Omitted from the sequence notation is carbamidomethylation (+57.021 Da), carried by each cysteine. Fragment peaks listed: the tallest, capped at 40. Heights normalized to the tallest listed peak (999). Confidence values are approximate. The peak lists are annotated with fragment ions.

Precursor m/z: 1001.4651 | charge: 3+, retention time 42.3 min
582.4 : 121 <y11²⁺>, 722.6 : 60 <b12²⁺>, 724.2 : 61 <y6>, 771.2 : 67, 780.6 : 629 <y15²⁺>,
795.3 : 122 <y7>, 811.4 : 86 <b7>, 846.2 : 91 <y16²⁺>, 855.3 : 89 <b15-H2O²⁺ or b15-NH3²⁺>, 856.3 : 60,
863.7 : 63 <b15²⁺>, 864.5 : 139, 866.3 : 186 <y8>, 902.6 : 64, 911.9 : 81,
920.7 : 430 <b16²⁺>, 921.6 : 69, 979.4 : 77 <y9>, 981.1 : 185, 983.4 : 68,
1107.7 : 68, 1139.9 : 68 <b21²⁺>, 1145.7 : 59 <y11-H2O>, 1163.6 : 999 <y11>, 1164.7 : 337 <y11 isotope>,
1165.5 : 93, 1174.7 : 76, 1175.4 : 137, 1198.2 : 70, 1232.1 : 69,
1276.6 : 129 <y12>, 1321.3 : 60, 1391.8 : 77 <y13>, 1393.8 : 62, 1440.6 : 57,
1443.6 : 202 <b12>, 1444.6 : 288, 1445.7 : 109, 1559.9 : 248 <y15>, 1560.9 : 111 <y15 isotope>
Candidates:
1. SHCIAE[Methyl]VE[Methyl]NDEMPADLPSLAADFVESK	0.10
2. SHCIAE[Methyl]VENDE[Methyl]MPADLPSLAADFVESK	0.10
3. SHCIAEVE[Methyl]NDE[Methyl]MPADLPSLAADFVESK	0.05
4. SHCIAE[Methyl]VEND[Methyl]EMPADLPSLAADFVESK	0.05
5. something unlisted	0.70
These differ only in where the modification sits.

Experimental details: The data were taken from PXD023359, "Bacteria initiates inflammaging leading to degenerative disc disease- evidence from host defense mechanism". The sample was obtained from Homo sapiens. Sample details: clinical group: herniated disc. Protease for the digest: trypsin. The mass spectrometer used was LTQ Orbitrap Velos, with CID as the fragmentation method. The fragment scans are low resolution (about ±0.5 m/z).